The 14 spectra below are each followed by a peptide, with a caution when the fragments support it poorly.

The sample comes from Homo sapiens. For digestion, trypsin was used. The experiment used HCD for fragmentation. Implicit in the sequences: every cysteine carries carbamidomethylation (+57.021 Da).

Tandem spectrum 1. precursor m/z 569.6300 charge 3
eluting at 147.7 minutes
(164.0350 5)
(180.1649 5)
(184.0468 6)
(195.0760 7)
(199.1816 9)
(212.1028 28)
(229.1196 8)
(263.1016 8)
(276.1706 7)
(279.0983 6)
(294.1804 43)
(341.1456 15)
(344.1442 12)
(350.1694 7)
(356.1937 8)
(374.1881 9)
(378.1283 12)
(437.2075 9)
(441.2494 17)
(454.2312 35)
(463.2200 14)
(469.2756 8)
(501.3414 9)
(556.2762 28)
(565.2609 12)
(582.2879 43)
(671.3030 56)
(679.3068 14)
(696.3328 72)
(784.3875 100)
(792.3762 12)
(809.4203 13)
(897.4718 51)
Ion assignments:
784.3875  y6
696.3328  b6
671.3030  y5
897.4718  y7
582.2879  b5
294.1804  y2
454.2312  b4
212.1028  b2
556.2762  y4
441.2494  y3
341.1456  b3
679.3068  b6-NH3
809.4203  b7
565.2609  b5-NH3
344.1442  int(LDD)
378.1283  int(DDF)
437.2075  b4-NH3
356.1937  int(LQN)
469.2756  int(LQNL)
229.1196  int(LD)
263.1016  int(DF)
276.1706  y2-H2O
195.0760  b2-NH3
Leading candidate: NPELQNLLLDDFFK isolated at M+1
P(correct): 90%
Alternative assignments: none found
Cleavages seen: 11 of 13
Source protein: 6-phosphogluconate dehydrogenase, decarboxylating (PGD, P52209)

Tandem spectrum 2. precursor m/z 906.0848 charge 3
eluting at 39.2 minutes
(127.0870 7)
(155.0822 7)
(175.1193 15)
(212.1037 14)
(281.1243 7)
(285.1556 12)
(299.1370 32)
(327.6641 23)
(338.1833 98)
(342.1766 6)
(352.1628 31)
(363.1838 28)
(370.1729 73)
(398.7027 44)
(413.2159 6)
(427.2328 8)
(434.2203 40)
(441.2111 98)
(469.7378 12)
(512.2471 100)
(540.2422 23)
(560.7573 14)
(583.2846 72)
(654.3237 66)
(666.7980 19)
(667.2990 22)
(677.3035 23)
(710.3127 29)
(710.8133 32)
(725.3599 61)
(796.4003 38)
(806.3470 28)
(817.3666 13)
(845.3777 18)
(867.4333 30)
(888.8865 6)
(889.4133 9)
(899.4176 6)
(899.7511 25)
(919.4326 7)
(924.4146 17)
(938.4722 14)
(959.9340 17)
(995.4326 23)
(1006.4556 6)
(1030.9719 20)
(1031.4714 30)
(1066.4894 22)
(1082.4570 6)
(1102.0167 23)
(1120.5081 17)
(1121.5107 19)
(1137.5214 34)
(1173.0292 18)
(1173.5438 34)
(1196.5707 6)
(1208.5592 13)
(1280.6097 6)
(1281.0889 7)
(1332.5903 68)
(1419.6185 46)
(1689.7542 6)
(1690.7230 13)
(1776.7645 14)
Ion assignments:
338.1833  y2
1332.5903  y11
1419.6185  y12
1137.5214  y24^2+
710.8133  y12^2+ iso1
1031.4714  y21^2+ iso1
710.3127  y12^2+
806.3470  y6
677.3035  y5
1102.0167  y23^2+
540.2422  y4
1066.4894  y22^2+
667.2990  y11^2+ iso1
1030.9719  y21^2+
666.7980  y11^2+
1121.5107  y9 iso1
845.3777  y16^2+
924.4146  y18^2+
1120.5081  y9
959.9340  y19^2+
175.1193  y1
560.7573  y9^2+
1776.7645  y17
1208.5592  y26^2+
285.1556  int(AAAA)
919.4326  y7
1689.7542  y16
1006.4556  y8
888.8865  y17^2+
Leading candidate: [+42.0106]-GGGSAAAAAAAAASGGGVSPDNSIEHSDYR
P(correct): 90%
Alternative assignments: none found
Cleavages seen: 19 of 29
Source protein: Pre-B-cell leukemia transcription factor 2 (PBX2, P40425)

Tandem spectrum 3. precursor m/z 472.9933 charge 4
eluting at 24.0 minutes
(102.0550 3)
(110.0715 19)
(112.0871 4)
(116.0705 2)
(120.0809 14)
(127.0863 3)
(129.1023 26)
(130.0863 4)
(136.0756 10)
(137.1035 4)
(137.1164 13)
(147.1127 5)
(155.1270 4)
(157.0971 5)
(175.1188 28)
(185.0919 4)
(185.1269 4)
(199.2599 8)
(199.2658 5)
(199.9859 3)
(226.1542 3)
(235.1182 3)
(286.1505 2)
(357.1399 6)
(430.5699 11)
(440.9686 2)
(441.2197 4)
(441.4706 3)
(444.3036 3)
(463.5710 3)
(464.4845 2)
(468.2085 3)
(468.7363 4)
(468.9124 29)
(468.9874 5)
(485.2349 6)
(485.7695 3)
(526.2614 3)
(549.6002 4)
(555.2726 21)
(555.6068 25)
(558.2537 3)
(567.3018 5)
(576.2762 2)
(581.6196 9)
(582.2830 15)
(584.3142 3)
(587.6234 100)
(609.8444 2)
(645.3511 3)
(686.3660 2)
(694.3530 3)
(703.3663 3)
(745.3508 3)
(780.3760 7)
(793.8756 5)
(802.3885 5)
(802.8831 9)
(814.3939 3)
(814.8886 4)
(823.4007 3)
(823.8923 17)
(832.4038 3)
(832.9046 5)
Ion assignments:
587.6234  y14^3+
468.9124  y10^3+
175.1188  y1
555.6068  y13^3+ iso1
555.2726  y13^3+
110.0715  H immonium
823.8923  y13-NH3^2+
120.0809  F immonium
430.5699  y9^3+
136.0756  Y immonium
780.3760  y12-NH3^2+
357.1399  int(PSGD)
485.2349  b5
468.9874  parent-NH3^4+ iso1
832.9046  y13^2+ iso1
157.0971  b3^2+
567.3018  y8^2+
468.7363  parent-NH3^4+
185.0919  int(PS)
112.0871  R-NH3 immonium
441.2197  y14^4+ iso1
694.3530  y10-NH3^2+
526.2614  y12^3+
832.4038  y13^2+
468.2085  b5-NH3
485.7695  y7^2+
823.4007  y13-H2O^2+
444.3036  y3
645.3511  y9^2+
441.4706  y14^4+ iso2
226.1542  b2
440.9686  y14^4+
Leading candidate: KPSGDDRYNQFHIRR
P(correct): 99%
Alternative assignments: none found
Cleavages seen: 9 of 14
Source protein: Interleukin-1 receptor-associated kinase 4 (IRAK4, Q9NWZ3)

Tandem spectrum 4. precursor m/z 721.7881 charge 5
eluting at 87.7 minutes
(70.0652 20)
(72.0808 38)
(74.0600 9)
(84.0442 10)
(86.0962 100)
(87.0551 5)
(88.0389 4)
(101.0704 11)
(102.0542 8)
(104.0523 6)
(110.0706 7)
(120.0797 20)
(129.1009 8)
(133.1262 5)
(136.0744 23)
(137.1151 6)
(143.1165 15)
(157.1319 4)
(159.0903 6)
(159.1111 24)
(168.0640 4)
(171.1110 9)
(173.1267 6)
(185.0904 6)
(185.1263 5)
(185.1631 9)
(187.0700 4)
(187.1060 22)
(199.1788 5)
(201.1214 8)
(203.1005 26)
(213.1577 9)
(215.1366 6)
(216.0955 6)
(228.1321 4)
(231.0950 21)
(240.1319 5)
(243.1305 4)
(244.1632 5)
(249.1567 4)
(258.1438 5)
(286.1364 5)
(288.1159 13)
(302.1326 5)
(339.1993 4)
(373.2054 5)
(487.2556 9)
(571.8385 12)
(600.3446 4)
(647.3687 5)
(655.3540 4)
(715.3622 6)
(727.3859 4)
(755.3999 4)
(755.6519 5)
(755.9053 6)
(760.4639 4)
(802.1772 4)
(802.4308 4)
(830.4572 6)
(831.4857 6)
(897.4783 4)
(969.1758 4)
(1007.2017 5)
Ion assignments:
86.0962  L/I immonium
72.0808  V immonium
203.1005  a2
187.1060  y3^2+
231.0950  b2
70.0652  P immonium
120.0797  F immonium
143.1165  int(GL-CO)
288.1159  b3
101.0704  Q immonium
84.0442  E-H2O immonium
213.1577  int(VL)
185.1631  int(VL-CO)
74.0600  y1^2+
171.1110  int(GL)
201.1214  int(LS)
102.0542  E immonium
129.1009  y1-H2O
216.0955  int(SQ)
173.1267  int(LS-CO)
755.9053  b15-H2O^2+
104.0523  M immonium
215.1366  int(IE-CO)
244.1632  y2
87.0551  N immonium
373.2054  y3
240.1319  int(KE-H2O)
258.1438  int(KE)
243.1305  int(IE)
228.1321  int(VQ)
969.1758  y25^3+
897.4783  y23^3+
187.0700  int(EG)
Leading candidate: TEGLSVLSQAMAVIKEKIEEKRGVFNVQM[+15.9949]EPK
P(correct): 40%
Alternative assignments: TEGLSVLSQAM[+15.9949]AVIKEKIEEKRGVFNVQMEPK (prob. 20%); other (prob. 40%)

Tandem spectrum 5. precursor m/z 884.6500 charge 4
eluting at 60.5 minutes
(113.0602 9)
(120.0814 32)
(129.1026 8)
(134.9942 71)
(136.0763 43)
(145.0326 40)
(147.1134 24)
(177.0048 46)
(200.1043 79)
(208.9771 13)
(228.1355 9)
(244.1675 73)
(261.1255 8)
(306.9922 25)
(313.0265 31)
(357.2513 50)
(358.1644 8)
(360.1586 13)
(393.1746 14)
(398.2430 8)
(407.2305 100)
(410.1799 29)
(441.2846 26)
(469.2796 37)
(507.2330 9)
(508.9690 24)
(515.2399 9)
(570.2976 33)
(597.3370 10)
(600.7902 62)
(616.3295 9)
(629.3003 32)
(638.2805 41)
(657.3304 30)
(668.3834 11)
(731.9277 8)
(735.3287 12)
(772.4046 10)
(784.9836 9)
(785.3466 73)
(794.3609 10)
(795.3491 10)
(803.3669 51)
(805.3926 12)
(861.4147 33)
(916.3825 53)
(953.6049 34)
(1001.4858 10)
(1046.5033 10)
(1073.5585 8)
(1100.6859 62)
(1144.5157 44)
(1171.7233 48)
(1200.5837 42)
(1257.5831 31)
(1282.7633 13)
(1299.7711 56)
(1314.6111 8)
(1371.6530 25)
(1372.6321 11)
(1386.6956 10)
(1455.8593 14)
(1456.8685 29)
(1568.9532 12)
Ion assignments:
407.2305  y3
785.3466  b7
600.7902  y11^2+
916.3825  b8
803.3669  b14^2+
1144.5157  b10
136.0763  Y immonium
1200.5837  y11
638.2805  b6
570.2976  y4
861.4147  y7
629.3003  b11^2+
120.0814  F immonium
1257.5831  b11
657.3304  y5
410.1799  b4
1371.6530  y14
147.1134  y1
393.1746  b7^2+
360.1586  int(MLD)
735.3287  int(PMFMLD)
1046.5033  y9
794.3609  b14-H2O^2+
515.2399  b9^2+
507.2330  b5
129.1026  y1-H2O
1314.6111  y13
261.1255  int(YP)
358.1644  int(VEE)
Leading candidate: HNSAPMFMLDLYNAMAVEEGGGPGGQGFSYPYK
P(correct): 90%
Alternative assignments: none found
Cleavages seen: 18 of 32
Source protein: Bone morphogenetic protein 7 (BMP7, P18075)

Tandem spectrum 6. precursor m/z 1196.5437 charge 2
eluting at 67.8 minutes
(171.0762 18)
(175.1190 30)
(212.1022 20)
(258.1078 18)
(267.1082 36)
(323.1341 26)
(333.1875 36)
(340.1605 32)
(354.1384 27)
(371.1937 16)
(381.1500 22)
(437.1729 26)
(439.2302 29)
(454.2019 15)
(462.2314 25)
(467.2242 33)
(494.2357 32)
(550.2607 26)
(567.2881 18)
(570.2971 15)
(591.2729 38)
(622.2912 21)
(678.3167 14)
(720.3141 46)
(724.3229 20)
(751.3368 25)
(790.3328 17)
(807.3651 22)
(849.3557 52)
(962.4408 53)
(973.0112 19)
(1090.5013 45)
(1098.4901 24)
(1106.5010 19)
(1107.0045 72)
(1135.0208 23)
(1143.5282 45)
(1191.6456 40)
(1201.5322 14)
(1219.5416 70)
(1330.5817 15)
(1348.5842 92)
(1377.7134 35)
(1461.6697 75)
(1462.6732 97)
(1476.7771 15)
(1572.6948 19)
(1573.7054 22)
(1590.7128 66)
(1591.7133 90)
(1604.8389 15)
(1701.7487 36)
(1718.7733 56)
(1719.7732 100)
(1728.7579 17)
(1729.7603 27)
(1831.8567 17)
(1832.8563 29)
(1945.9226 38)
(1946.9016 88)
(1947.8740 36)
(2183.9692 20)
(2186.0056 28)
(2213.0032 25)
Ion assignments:
1719.7732  y14 iso1
1462.6732  y12 iso1
1348.5842  y11
1591.7133  y13 iso1
1461.6697  y12
1219.5416  y10
1590.7128  y13
1718.7733  y14
962.4408  y8
849.3557  y7
720.3141  y6
1090.5013  y9
591.2729  y5
333.1875  y3
1701.7487  y14-NH3
175.1190  y1
1832.8563  y15 iso1
462.2314  y4
1573.7054  y13-H2O iso1
1572.6948  y13-H2O
1831.8567  y15
371.1937  int(IQE)
1330.5817  y11-H2O
1201.5322  y10-H2O
Leading candidate: [+43.0058]-M[+15.9949]QQNIQELEEQLEEEESAR
P(correct): 90%
Alternative assignments: none found
Cleavages seen: 14 of 18
Source protein: Myosin-9 (MYH9, P35579)

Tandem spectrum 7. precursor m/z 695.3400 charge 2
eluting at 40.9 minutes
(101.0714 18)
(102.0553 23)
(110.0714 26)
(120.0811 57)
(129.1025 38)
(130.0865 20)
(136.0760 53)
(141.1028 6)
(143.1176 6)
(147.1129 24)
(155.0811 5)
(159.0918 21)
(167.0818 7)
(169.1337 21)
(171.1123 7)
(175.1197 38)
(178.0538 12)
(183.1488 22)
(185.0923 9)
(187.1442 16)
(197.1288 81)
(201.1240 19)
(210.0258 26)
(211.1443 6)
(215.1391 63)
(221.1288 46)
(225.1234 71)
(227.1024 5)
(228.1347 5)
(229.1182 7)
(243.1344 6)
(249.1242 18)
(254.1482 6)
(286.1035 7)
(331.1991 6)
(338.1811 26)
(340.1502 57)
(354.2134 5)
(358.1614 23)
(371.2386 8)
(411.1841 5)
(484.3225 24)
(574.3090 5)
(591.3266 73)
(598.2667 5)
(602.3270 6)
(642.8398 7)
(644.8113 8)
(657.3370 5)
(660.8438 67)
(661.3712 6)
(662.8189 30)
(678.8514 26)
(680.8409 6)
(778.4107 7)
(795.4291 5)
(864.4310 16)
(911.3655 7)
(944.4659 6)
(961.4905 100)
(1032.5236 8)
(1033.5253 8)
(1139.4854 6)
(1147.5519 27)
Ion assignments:
961.4905  y8
591.3266  y5
225.1234  b2-H2O
215.1391  a2
340.1502  b3-H2O
136.0760  Y immonium
175.1197  y1
1147.5519  y10
338.1811  y2
102.0553  a1
358.1614  b3
159.0918  W immonium
201.1240  int(LD-CO)
864.4310  y7
185.0923  int(PS)
1033.5253  y9 iso1
1032.5236  y9
229.1182  int(LD)
167.0818  int(PS-H2O)
254.1482  int(PGV)
243.1344  b2
944.4659  y8-NH3
411.1841  b4-H2O
155.0811  int(PG)
574.3090  y5-NH3
Leading candidate: [+42.0106]-SLDAPSWPGVYR
P(correct): 90%
Alternative assignments: none found
Cleavages seen: 7 of 11
Source protein: Nucleoporin NUP188 (NUP188, Q5SRE5)

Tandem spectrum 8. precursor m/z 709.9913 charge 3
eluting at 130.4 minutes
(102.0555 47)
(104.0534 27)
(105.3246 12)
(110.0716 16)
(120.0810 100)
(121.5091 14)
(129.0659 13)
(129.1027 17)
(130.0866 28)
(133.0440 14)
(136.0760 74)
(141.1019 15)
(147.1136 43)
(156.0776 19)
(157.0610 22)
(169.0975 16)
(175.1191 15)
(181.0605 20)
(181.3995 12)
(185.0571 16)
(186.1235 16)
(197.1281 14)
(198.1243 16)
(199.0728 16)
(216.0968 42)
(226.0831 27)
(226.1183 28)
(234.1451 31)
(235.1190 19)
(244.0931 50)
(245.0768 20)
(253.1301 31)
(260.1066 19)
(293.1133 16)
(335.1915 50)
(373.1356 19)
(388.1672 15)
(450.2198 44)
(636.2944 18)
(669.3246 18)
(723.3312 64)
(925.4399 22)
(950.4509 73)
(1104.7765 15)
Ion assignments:
120.0810  F immonium
950.4509  y9
723.3312  y6
244.0931  b2
335.1915  y3
450.2198  y4
147.1136  y1
216.0968  a2
234.1451  y2
130.0866  y1-NH3
226.0831  b2-H2O
104.0534  M immonium
636.2944  y5
129.1027  y1-H2O
186.1235  int(GK)
Leading candidate: N[+0.9840]QQDDGKMFIGGLSWDTSK
P(correct): 75%
Alternative assignments: NQ[+0.9840]QDDGKMFIGGLSWDTSK (prob. 15%)
Source protein: Heterogeneous nuclear ribonucleoprotein D-like (HNRNPDL, O14979)

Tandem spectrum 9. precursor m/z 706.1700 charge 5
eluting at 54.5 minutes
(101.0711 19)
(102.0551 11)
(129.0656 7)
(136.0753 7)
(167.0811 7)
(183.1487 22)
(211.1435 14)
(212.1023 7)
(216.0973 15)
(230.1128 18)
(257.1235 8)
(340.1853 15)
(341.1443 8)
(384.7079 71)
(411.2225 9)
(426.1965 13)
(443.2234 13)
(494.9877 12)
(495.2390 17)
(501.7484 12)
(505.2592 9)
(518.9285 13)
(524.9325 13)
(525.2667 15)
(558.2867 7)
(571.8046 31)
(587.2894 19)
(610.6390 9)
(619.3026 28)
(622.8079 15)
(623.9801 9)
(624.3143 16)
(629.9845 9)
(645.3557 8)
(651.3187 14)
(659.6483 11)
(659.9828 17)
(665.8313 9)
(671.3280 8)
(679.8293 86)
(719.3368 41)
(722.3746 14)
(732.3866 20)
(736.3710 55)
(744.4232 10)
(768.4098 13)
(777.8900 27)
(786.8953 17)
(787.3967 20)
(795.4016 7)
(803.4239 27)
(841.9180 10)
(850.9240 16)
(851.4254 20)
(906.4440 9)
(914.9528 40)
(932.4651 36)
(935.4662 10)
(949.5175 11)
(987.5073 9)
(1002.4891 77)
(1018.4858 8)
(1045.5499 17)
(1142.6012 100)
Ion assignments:
1142.6012  y10
679.8293  b13^2+
736.3710  b14^2+
914.9528  b17^2+
932.4651  y8
571.8046  y10^2+
619.3026  y5
803.4239  y7
777.8900  b15-H2O^2+
183.1487  int(PL-CO)
732.3866  y6
787.3967  b15^2+ iso1
851.4254  b16^2+ iso1
101.0711  Q immonium
587.2894  b10^2+
230.1128  int(TQ)
786.8953  b15^2+
1045.5499  y9
850.9240  b16^2+
216.0973  int(TN)
340.1853  int(PLE)
622.8079  b11^2+
525.2667  b15^3+ iso1
211.1435  int(PL)
651.3187  b12^2+
524.9325  b15^3+
102.0551  E immonium
744.4232  b6
841.9180  b16-H2O^2+
411.2225  int(PLEA)
906.4440  b17-NH3^2+
987.5073  b8
505.2592  y4
645.3557  b5
257.1235  int(QQ)
129.0656  int(AG)
795.4016  b23^3+
212.1023  int(TQ-H2O)
Leading candidate: LRHTHVQDGEAGGITQQIGATNVPLEAINEQTK isolated at M+1
P(correct): 85%
Alternative assignments: other (prob. 15%)
Cleavages seen: 18 of 32
Source protein: Eukaryotic translation initiation factor 5B (EIF5B, O60841)

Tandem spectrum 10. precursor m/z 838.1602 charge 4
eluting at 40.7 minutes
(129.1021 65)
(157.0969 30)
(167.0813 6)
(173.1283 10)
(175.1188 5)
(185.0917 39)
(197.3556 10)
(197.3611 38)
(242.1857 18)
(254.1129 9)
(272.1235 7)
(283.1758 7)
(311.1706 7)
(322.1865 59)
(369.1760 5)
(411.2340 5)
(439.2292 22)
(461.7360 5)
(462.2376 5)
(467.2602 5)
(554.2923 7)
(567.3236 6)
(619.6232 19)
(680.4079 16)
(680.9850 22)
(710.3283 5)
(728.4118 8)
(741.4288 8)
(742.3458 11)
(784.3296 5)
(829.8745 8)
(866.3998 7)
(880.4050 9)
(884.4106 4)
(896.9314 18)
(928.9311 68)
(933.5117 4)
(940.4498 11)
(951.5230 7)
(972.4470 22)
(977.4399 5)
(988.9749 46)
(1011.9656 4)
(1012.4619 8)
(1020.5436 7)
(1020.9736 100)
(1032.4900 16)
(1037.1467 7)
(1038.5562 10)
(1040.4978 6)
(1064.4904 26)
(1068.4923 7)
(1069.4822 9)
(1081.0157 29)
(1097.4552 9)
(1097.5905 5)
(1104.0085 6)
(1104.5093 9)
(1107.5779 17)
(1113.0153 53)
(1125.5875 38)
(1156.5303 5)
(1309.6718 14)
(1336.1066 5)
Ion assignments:
1020.9736  y19^2+
928.9311  y17^2+
129.1021  int(GV-CO)
322.1865  y2
1113.0153  y21^2+
988.9749  y19-CH4SO^2+
185.0917  int(PS)
1125.5875  b13
157.0969  int(GV)
1081.0157  y21-CH4SO^2+
1064.4904  y20^2+
680.9850  y19^3+
972.4470  y18^2+
439.2292  int(PGGVGA)
619.6232  y17^3+
896.9314  y17-CH4SO^2+
242.1857  b2
1107.5779  b13-H2O
1032.4900  y20-CH4SO^2+
680.4079  b8
1309.6718  b15
940.4498  y18-CH4SO^2+
742.3458  y21^3+
1038.5562  b12
880.4050  y16^2+
1104.5093  y21-NH3^2+
254.1129  int(PSS-H2O)
1097.4552  y9
1012.4619  y19-NH3^2+
311.1706  int(PGGV)
951.5230  b11
1020.5436  b12-H2O
272.1235  int(PSS)
283.1758  int(KPG)
554.2923  b13-H2O^2+
167.0813  int(PS-H2O)
1104.0085  y21-H2O^2+
175.1188  y1
467.2602  b11-H2O^2+
369.1760  int(SPSP)
1156.5303  y22^2+
784.3296  y6
1097.5905  a13
933.5117  b11-H2O
1011.9656  y19-H2O^2+
Leading candidate: LKPGGVGAPSSSSPSPSPSARPGPPPSEEAM[+15.9949]DFR
P(correct): 90%
Alternative assignments: none found
Cleavages seen: 14 of 33
Source protein: Symplekin (SYMPK, Q92797)

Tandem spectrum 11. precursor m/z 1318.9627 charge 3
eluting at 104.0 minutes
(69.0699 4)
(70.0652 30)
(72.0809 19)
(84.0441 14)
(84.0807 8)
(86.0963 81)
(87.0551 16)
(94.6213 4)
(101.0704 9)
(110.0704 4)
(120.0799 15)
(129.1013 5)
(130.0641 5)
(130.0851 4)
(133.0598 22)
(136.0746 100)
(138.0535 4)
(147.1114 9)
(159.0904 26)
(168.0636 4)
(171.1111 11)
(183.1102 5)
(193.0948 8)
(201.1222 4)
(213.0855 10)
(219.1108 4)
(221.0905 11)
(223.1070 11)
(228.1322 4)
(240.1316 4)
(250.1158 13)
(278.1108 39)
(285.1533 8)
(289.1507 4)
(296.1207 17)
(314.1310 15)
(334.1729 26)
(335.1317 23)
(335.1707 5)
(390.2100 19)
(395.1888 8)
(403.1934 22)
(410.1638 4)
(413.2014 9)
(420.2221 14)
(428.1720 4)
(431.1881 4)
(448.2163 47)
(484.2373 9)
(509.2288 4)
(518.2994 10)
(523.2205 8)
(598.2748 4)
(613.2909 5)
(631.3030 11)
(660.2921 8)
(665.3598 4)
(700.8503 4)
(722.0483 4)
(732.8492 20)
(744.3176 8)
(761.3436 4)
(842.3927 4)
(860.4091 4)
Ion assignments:
136.0746  Y immonium
86.0963  L/I immonium
448.2163  b4
278.1108  int(YN)
70.0652  P immonium
334.1729  b3
159.0904  W immonium
335.1317  int(GYN)
732.8492  y12^2+
72.0809  V immonium
390.2100  y3
296.1207  int(PDT-H2O)
87.0551  N immonium
120.0799  F immonium
314.1310  int(PDT)
420.2221  a4
84.0441  E-H2O immonium
250.1158  int(YN-CO)
631.3030  int(PDTVAF)
171.1111  b2
221.0905  int(GY)
213.0855  int(PD)
518.2994  y4
484.2373  int(PDTVA)
147.1114  y1
413.2014  int(PDTV)
84.0807  K-NH3 immonium
193.0948  int(GY-CO)
744.3176  b7-NH3
660.2921  b6
129.1013  y1-H2O
183.1102  int(TV-H2O)
431.1881  b4-NH3
860.4091  b8
201.1222  int(TV)
219.1108  int(AF)
700.8503  y12-CH4SO^2+
130.0851  y1-NH3
761.3436  b7
428.1720  int(NPDT)
842.3927  b8-H2O
Leading candidate: IGYNPDTVAFVPISGWNGDNMLEPSANM[+15.9949]PWFKGWK
P(correct): 85%
Alternative assignments: other (prob. 15%)
Cleavages seen: 10 of 34

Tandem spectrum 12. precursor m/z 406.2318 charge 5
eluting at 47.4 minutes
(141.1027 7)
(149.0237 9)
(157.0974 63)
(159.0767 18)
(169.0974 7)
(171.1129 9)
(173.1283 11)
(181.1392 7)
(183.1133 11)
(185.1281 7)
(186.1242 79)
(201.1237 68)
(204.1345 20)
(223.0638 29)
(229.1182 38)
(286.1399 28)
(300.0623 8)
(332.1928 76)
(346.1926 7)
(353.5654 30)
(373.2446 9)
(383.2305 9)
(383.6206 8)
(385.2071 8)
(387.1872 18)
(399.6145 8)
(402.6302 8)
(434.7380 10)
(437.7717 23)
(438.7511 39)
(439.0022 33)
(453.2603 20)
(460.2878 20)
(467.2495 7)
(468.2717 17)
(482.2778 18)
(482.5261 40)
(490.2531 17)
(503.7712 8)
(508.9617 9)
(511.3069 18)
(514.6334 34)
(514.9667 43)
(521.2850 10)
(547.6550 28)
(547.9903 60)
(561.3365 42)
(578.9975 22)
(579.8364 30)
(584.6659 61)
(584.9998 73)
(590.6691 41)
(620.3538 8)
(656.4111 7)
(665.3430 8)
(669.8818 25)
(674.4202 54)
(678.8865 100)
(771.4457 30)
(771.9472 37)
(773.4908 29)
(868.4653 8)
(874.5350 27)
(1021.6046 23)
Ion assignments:
678.8865  y13^2+
186.1242  y2-H2O
332.1928  y4
584.9998  b17^3+
201.1237  int(TV)
157.0974  int(GV)
674.4202  y7
514.9667  y15^3+ iso1
561.3365  y6
590.6691  y17^3+
229.1182  int(VE)
771.9472  y15^2+ iso1
514.6334  y15^3+
771.4457  y15^2+
579.8364  y11^2+
773.4908  y8
286.1399  int(GVE)
547.6550  y16^3+
874.5350  y9
669.8818  y13-H2O^2+
1021.6046  y10
437.7717  y9^2+
460.2878  y5
204.1345  y2
159.0767  b2
511.3069  y10^2+
387.1872  b4
173.1283  int(TV-CO)
183.1133  int(TV-H2O)
503.7712  b10^2+
385.2071  b11^3+
402.6302  parent-H2O^5+
656.4111  y7-H2O
Leading candidate: TGVEVGKPTHFTVLTKGAGK
P(correct): 99%
Alternative assignments: none found
Cleavages seen: 15 of 19
Source protein: Filamin-C (FLNC, Q14315)

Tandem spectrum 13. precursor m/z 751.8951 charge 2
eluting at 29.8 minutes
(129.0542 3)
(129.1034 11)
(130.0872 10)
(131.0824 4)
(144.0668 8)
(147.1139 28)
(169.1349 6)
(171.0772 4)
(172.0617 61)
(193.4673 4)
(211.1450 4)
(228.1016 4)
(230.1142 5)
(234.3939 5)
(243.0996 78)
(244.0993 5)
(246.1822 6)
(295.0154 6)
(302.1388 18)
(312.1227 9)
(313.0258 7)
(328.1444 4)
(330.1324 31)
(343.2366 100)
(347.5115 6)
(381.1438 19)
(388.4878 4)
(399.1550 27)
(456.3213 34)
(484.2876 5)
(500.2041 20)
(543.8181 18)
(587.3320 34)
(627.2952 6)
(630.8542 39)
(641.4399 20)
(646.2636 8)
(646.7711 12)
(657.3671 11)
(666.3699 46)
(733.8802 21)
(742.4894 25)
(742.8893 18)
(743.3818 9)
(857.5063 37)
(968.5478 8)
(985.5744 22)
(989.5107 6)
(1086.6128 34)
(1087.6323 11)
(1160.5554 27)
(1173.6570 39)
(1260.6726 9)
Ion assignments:
343.2366  y3
243.0996  b2
172.0617  b1
666.3699  y13^2+
630.8542  y12^2+
1173.6570  y11
456.3213  y4
587.3320  y11^2+
330.1324  b3
147.1139  y1
1160.5554  b11
399.1550  b4-H2O
742.4894  y7
985.5744  y9
641.4399  y6
500.2041  b5-H2O
742.8893  parent-H2O^2+
543.8181  y10^2+
302.1388  a3
129.1034  y1-H2O
657.3671  y13-H2O^2+
130.0872  y1-NH3
312.1227  b3-H2O
743.3818  parent-NH3^2+
144.0668  a1
968.5478  y9-NH3
246.1822  y2
484.2876  y9-H2O^2+
230.1142  int(TQ)
211.1450  int(LP)
Leading candidate: [+42.0106]-EASSTQDTGKLPVK
P(correct): 99%
Alternative assignments: none found
Cleavages seen: 11 of 13
Source protein: Tyrosine-protein kinase CSK (CSK, P41240)

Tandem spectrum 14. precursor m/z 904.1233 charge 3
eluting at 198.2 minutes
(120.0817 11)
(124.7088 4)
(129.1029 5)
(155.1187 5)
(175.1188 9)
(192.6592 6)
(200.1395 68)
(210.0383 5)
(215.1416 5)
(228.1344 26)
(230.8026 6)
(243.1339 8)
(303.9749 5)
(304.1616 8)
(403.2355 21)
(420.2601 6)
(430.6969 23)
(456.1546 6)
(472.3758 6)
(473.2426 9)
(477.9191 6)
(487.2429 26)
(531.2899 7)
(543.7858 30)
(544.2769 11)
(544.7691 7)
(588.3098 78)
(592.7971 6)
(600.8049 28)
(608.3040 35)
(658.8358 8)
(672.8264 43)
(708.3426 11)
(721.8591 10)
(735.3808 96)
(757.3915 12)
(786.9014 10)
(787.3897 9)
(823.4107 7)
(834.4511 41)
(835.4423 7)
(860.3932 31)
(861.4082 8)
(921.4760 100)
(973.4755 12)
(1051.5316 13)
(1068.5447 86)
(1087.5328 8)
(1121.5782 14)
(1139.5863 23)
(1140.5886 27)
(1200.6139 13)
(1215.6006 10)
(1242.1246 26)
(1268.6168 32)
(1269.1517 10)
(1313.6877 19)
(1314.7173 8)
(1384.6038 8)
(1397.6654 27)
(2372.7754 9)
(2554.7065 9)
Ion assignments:
921.4760  y8
735.3808  y6
1068.5447  y9
588.3098  y5
200.1395  int(QV-CO)
834.4511  y7
1268.6168  y11
1140.5886  y10 iso1
1397.6654  y12
228.1344  int(QV)
1139.5863  y10
403.2355  y3
1313.6877  b11
1121.5782  y10-H2O
1051.5316  y9-NH3
757.3915  b6
120.0817  F immonium
1269.1517  y22-NH3^2+
175.1188  y1
304.1616  y2
243.1339  int(EL)
531.2899  y4
Leading candidate: [+42.0106]-NLPQYVSNELLEEAFSVFGQVER
P(correct): 99%
Alternative assignments: none found
Cleavages seen: 13 of 22
Source protein: Non-POU domain-containing octamer-binding protein (NONO, Q15233)